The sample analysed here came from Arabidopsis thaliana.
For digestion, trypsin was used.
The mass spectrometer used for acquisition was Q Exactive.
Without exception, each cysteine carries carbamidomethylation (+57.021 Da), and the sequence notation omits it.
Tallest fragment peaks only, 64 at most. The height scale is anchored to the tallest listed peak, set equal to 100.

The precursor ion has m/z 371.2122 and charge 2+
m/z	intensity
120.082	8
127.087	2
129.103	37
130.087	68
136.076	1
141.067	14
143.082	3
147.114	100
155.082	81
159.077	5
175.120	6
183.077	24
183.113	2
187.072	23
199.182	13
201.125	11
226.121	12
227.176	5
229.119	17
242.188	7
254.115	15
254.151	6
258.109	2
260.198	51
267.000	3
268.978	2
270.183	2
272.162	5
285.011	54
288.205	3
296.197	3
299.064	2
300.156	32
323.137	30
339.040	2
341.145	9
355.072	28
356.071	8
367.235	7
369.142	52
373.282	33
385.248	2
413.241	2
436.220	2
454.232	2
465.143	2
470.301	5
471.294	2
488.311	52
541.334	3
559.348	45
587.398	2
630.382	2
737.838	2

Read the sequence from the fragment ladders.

The neutral mass calculated from the precursor m/z 371.2122 and charge 2+ is 740.410 Da.

Take water plus a proton (19.018) as the start and read the y series from the C-terminus:
y1 147.114: +128.096 = K
y2 260.198: +113.084 = L/I
y3 373.282: +113.084 = L/I
y4 488.311: +115.029 = D
y5 559.348: +71.037 = A
y6 630.382: +71.034 = A
Mass difference, last y ion to MH+: 111.04 = a gap, not read here

Stepping through the b ions from the N-terminus, beginning from a proton (1.007):
b? 183.077: +182.070 = a gap, not read here
b? 254.115: +71.038 = A
b? 369.142: +115.027 = D
What remains between the final b ion and the whole peptide (MH+, less water)? 354.26 = a gap, not read here

Combined: [gap 111.04]AADLLK. These steps give only the mass of each gap. Each L may be isoleucine.

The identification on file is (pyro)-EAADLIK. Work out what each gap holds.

(pyro)-E weighs 111.032, for the gap of 111.04.
Calculated mass 740.407 Da; observed 740.410 Da.

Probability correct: 90%
Peak labels:
y1	147.114
y2	260.198
y3	373.282
y4	488.311
y5	559.348
y6	630.382
b2	183.077
b3	254.115
b4	369.142
y1-H2O	129.103
y1-NH3	130.087
y2-H2O	242.188
y4-H2O	470.301
y5-H2O	541.334
a2	155.082
a3	226.121
a4	341.145
int(AA)	143.082
int(AD-CO)	159.077
int(AD)	187.072
int(LI-CO)	199.182
int(DL-CO)	201.125
int(LI)	227.176
int(DL)	229.119
int(AAD)	258.109
int(ADL)	300.156
int(ADLI)	413.241